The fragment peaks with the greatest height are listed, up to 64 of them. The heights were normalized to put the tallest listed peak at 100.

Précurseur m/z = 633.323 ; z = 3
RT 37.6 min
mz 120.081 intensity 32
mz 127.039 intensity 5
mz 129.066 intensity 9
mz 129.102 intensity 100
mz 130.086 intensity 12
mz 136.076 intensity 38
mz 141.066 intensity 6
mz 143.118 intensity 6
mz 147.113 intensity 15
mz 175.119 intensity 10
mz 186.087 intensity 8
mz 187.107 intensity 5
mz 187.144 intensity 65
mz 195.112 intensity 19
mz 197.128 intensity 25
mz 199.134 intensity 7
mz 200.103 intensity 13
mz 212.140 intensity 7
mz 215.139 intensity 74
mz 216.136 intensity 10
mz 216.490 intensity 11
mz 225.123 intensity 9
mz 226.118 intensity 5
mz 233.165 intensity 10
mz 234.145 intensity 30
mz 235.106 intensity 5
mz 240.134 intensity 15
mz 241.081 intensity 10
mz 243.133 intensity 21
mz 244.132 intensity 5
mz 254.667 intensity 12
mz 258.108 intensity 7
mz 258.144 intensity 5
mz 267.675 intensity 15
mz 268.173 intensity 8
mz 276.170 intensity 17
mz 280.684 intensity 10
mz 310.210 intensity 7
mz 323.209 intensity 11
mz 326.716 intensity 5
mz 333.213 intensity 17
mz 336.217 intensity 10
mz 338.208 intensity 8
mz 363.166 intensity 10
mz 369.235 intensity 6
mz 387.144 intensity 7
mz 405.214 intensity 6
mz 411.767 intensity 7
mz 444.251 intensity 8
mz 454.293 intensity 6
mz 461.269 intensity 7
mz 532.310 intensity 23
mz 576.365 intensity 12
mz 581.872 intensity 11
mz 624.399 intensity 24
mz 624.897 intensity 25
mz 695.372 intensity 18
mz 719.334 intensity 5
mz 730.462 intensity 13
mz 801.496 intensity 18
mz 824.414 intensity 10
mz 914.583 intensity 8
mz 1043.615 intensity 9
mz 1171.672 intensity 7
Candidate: ELIFKEEGQEYAQVSK
Confidence: near certain
Calculated mass: 1896.9469 Da; Intensity explained: 47%; Bonds covered: 8 of 15; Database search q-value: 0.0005; Residues whose order the peaks leave open: E1-L2, I3-Q9
Explained peaks:
129.102	y1-H2O
215.139	a2
136.076	immonium Y
120.081	immonium F
234.145	y2
532.310	y5
243.133	b2
695.372	y6
333.213	y3
147.113	y1
130.086	y1-NH3
363.166	int. YAQ
824.414	y7
216.136	y2-H2O
225.123	b2-H2O
338.208	b3-H2O
461.269	y4
405.214	int. FKE
258.144	y5-NH3++

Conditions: The protein sample was treated with trypsin for digestion. The peptide ions were fragmented by HCD; the mass spectrometer was Q Exactive.